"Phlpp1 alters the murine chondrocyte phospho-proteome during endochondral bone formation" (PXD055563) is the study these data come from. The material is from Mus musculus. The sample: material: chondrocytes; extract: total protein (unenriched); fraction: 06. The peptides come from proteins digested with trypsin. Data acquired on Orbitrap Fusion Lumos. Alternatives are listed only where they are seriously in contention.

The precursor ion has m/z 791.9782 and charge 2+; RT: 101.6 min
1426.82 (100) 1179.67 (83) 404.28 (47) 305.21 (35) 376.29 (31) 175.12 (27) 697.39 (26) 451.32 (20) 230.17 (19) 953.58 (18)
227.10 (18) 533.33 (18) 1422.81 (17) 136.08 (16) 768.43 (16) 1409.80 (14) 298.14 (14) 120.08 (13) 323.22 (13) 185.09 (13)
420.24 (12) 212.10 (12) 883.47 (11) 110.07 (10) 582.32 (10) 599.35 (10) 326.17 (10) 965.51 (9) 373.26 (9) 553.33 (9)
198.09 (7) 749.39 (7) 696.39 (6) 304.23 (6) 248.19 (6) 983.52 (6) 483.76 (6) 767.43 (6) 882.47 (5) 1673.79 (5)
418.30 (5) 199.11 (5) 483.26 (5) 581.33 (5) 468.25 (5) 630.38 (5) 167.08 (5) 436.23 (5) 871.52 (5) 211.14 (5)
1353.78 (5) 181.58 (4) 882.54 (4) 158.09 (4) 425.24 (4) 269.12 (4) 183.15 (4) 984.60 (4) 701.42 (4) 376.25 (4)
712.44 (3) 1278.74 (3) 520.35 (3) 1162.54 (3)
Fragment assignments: {"y1 +R": 175.12, "y3 +VV": 373.26, "y5 +PE": 599.35, "y6 +L": 712.44, "y8 +LG": 882.54, "y9 +A": 953.58, "y11 +PE": 1179.67, "b1 +[TMTpro]-V": 404.28, "b3 +PE": 630.38, "b4 +A": 701.42, "b6 +LG": 871.52, "b7 +L": 984.60, "y1-NH3": 158.09, "y5-NH3": 582.32, "y11-H2O++": 581.33, "a1": 376.29, "internal PEA": 298.14, "internal PEV": 326.17, "internal PEVV": 425.24, "internal PEALG": 468.25, "whole tag": 305.21}
Potential peptides:
#1 [TMTpro]-VPEALGLPEVVR | 99%
Mods: a TMTpro tag on the N-terminus
Molecular formula: C66[13C]7H124N16[15N]2O20
Calculated monoisotopic mass: 1581.9415 Da
Precursor error: +0.2 ppm
Cleavages seen: 7 of 11
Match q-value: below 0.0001
Protein: Inositol 1,4,5-trisphosphate receptor-interacting protein (Itprip, Q3TNL8)
Position in protein: 487-498
Neutral mass: 1581.942 Da
Residues whose order the peaks leave open: P2-E3, L5-G6, P8-E9